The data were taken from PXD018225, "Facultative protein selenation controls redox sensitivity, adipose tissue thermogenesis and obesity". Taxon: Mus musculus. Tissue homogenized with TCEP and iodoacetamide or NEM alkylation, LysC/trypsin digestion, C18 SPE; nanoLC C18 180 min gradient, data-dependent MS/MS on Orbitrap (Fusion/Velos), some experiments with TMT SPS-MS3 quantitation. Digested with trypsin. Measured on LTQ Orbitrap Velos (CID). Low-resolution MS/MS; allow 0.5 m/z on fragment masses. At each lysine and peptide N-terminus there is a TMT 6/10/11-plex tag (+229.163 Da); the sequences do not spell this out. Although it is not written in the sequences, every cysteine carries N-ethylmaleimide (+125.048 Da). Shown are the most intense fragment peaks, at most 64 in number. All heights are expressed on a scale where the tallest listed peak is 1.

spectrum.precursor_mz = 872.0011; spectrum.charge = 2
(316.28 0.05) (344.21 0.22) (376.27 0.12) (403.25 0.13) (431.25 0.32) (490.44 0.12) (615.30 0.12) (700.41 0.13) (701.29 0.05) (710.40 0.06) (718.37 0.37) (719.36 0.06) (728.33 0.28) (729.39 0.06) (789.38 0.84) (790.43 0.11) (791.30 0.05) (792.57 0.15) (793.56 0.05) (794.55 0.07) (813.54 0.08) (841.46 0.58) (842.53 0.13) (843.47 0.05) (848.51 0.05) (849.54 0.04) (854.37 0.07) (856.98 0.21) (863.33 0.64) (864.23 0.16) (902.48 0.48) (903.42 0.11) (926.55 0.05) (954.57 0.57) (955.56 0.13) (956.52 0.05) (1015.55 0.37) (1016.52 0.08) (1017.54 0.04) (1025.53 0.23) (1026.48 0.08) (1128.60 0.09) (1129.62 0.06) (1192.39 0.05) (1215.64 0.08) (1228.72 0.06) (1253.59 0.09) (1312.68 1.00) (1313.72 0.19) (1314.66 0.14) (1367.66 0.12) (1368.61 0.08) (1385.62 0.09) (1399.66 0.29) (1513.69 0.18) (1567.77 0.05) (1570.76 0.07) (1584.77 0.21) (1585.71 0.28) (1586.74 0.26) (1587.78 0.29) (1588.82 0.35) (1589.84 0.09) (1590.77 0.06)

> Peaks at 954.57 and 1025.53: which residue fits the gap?
Gap of 70.96 observed, consistent with residue mass 71.04 for alanine (A).

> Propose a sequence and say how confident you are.
NSPSLLIACNK - near certain

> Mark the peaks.
1312.68  y9
789.38  y4
863.33  precursor-18(2+)
841.46  b6
954.57  b7
902.48  y5
718.37  y3
1015.55  y6
431.25  b2
1399.66  y10
728.33  b5
1025.53  b8
344.21  b1
1313.72  y9 M+1
403.25  a2
842.53  b6 M+1
955.56  b7 M+1
615.30  b4
1367.66  b10
376.27  y1
490.44  y2
790.43  y4 M+1
903.42  y5 M+1
1128.60  y7
1253.59  b9
1215.64  y8
1368.61  b10 M+1
1026.48  b8 M+1
1016.52  y6 M+1
813.54  a6
729.39  b5 M+1
710.40  b5-18
719.36  y3 M+1
1129.62  y7 M+1
926.55  a7
316.28  a1

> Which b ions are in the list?
b1, b2, b4, b5, b6, b7, b8, b9 and b10.

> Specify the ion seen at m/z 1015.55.
m/z 1015.55 is labelled y6, which refers to the last 6 residues (LIACNK), charge 1+.